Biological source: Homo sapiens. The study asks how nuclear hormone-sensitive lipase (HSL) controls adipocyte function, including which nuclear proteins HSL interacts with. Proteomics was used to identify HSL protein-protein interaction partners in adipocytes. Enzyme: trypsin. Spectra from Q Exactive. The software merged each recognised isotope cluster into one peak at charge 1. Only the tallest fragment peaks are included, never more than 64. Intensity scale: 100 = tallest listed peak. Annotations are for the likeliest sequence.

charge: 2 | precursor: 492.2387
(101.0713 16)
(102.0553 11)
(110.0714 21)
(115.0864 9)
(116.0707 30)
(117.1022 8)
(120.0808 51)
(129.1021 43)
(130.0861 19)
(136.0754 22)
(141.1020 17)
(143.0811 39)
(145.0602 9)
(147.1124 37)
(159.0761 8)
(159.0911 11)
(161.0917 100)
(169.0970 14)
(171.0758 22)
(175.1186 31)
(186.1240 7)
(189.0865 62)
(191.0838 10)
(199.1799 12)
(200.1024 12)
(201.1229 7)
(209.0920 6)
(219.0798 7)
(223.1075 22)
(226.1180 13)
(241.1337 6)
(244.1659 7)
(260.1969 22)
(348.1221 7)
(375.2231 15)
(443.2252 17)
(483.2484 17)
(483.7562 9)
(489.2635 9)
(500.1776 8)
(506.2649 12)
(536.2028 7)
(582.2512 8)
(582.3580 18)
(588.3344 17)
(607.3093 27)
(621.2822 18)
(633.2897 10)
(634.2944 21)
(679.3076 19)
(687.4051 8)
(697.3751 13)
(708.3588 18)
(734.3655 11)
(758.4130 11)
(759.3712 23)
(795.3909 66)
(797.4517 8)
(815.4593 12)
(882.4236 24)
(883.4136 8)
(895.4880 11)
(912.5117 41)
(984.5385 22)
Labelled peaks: 102.0553 = imm(E), 129.1021 = y1-H2O+, 130.0861 = y1-NH3+, 147.1124 = y1+, 161.0917 = a2+, 171.0758 = b2-H2O+, 189.0865 = b2+, 375.2231 = y3+, 708.3588 = y6+, 795.3909 = y7+, 882.4236 = y8+
Possible peptides:
1) TSSM[+15.9949]VSEVK [99%]
Modifications: oxidation on M4 | Monoisotopic mass: 982.4641 Da | Intensity explained: 34% | Bonds covered: 5 of 8 | Source protein: Tumor necrosis factor receptor superfamily member 19L (RELT, Q969Z4) | Taxon: Homo sapiens | Precursor neutral mass: 982.463 Da